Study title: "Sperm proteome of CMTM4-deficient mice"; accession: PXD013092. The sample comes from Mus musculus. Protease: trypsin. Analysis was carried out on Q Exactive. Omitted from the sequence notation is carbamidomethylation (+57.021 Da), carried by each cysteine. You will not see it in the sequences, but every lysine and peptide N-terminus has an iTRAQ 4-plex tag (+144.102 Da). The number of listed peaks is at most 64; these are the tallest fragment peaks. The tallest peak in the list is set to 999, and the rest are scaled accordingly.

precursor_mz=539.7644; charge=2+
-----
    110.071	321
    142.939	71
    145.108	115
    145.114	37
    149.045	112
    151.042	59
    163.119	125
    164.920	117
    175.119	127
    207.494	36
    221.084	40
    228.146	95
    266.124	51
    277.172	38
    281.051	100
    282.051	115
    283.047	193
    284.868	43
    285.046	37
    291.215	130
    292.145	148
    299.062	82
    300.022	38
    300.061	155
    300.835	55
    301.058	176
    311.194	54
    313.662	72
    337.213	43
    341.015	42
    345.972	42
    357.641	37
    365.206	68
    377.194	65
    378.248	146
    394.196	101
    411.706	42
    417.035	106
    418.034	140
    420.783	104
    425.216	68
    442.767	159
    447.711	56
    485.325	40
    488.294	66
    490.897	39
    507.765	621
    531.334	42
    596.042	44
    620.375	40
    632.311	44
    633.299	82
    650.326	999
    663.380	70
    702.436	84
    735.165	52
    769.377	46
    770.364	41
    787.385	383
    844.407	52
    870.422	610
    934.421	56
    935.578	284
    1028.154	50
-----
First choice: M[+15.9949]HPQYSR
Probability: 90%
Mods: oxidation on M1
Matched intensity: 41%
Backbone bonds with an ion: 4 of 6
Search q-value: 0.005
Observed mass: 1077.514 Da
Explained peaks:
-----
    110.071	321 "imm. H"
    142.939	71 "unassigned"
    145.108	115 "tag ion"
    145.114	37 "unassigned"
    149.045	112 "unassigned"
    151.042	59 "unassigned"
    163.119	125 "unassigned"
    164.920	117 "unassigned"
    175.119	127 "y1"
    207.494	36 "unassigned"
    221.084	40 "unassigned"
    228.146	95 "unassigned"
    266.124	51 "unassigned"
    277.172	38 "unassigned"
    281.051	100 "unassigned"
    282.051	115 "unassigned"
    283.047	193 "unassigned"
    284.868	43 "unassigned"
    285.046	37 "unassigned"
    291.215	130 "unassigned"
    292.145	148 "b1"
    299.062	82 "unassigned"
    300.022	38 "unassigned"
    300.061	155 "unassigned"
    300.835	55 "unassigned"
    301.058	176 "unassigned"
    311.194	54 "unassigned"
    313.662	72 "unassigned"
    337.213	43 "unassigned"
    341.015	42 "unassigned"
    345.972	42 "unassigned"
    357.641	37 "unassigned"
    365.206	68 "b2-CH4SO"
    377.194	65 "unassigned"
    378.248	146 "unassigned"
    394.196	101 "y6++"
    411.706	42 "unassigned"
    417.035	106 "unassigned"
    418.034	140 "unassigned"
    420.783	104 "unassigned"
    425.216	68 "y3"
    442.767	159 "unassigned"
    447.711	56 "unassigned"
    485.325	40 "unassigned"
    488.294	66 "unassigned"
    490.897	39 "unassigned"
    507.765	621 "prec-CH4SO++"
    531.334	42 "unassigned"
    596.042	44 "unassigned"
    620.375	40 "unassigned"
    632.311	44 "y5-H2O"
    633.299	82 "y5-NH3"
    650.326	999 "y5"
    663.380	70 "unassigned"
    702.436	84 "unassigned"
    735.165	52 "unassigned"
    769.377	46 "y6-H2O"
    770.364	41 "y6-NH3"
    787.385	383 "y6"
    844.407	52 "unassigned"
    870.422	610 "unassigned"
    934.421	56 "unassigned"
    935.578	284 "unassigned"
    1028.154	50 "unassigned"
-----